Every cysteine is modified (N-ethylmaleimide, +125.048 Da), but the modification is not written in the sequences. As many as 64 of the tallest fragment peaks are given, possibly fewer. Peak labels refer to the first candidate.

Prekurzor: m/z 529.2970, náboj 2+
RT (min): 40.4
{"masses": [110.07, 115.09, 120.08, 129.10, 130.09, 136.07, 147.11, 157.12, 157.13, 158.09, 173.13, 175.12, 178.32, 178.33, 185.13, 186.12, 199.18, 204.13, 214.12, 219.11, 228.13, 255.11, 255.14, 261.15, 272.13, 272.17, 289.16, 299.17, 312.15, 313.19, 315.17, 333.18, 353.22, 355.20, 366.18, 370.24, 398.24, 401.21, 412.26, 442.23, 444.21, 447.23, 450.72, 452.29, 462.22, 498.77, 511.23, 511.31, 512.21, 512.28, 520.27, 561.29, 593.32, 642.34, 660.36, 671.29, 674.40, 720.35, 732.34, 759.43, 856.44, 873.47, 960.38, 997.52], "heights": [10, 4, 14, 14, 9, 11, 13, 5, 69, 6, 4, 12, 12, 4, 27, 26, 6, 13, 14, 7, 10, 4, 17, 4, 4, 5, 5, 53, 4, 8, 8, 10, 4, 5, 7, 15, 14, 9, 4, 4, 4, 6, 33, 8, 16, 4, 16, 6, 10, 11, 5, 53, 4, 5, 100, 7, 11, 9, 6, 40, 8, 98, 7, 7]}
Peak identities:
| m/z | ion |
|---|---|
| 129.10 | y1-H2O |
| 130.09 | y1-NH3 |
| 147.11 | y1 |
| 157.13 | a2 |
| 185.13 | b2 |
| 186.12 | y2-H2O |
| 204.13 | y2 |
| 214.12 | int(NV) |
| 228.13 | int(LN) |
| 299.17 | b3 |
| 313.19 | int(NVV) |
| 315.17 | y3-H2O |
| 333.18 | y3 |
| 370.24 | a4 |
| 398.24 | b4 |
| 412.26 | int(NVVV) |
| 444.21 | y4-H2O |
| 462.22 | y4 |
| 561.29 | y5 |
| 642.34 | y6-H2O |
| 660.36 | y6 |
| 759.43 | y7 |
| 856.44 | y8-NH3 |
| 873.47 | y8 |
Top candidate: ALNVVVEEGK (prob. 0.99)
Formula: C46H80N12O16 | Precursor error: -2.0 ppm | Matched intensity: 67% | Measured neutral mass: 1056.579 Da

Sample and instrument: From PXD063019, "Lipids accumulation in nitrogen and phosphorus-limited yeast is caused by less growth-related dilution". The study covers Yarrowia lipolytica and Rhodotorula toruloides. Sample conditions: strain: IFO0880; material: cells; method: label-free data-dependent acquisition, Orbitrap Fusion Lumos. Cleaved with trypsin. Fragmentation used: HCD.